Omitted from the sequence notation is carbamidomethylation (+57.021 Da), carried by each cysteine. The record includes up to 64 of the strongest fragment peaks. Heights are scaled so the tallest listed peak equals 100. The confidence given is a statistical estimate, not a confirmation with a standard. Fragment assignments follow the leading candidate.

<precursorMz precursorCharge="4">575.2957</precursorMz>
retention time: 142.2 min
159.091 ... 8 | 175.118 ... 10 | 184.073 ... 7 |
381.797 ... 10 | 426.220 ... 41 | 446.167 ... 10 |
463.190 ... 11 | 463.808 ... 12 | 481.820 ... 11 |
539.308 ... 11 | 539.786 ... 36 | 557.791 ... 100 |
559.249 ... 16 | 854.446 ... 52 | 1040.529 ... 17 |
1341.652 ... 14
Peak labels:
ion	m/z
y1	175.118
y4	426.220
y5	539.308
y8	854.446
y9	1040.529
b4	463.190
b4-NH3	446.167
b5-NH3	559.249
imm W	159.091
Top hit: QGYNIVGIIGDQWSDLLGGHR (0.90)
Molecular formula: C102H156N30O31 | Monoisotopic mass: 2297.1553 Da | Share of listed intensity explained: 48% | Bond coverage: 6 of 20 | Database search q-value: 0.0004

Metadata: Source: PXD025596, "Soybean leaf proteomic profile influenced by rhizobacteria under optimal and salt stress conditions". Origin (species): Glycine max. Soybean seeds were inoculated with the rhizobacteria Rhizobium sp. SL42, Hydrogenophaga sp. SL48, or both, with or without Bradyrhizobium japonicum, and grown under optimal or 150 mM NaCl conditions. Leaf proteomes were compared between inoculated and control plants to study growth promotion and salt stress responses. Experimental condition: material: leaf; setting: growth chamber, vermiculite; time: 28 days after planting. Enzymatic digestion was performed using trypsin. Instrument | Q Exactive HF.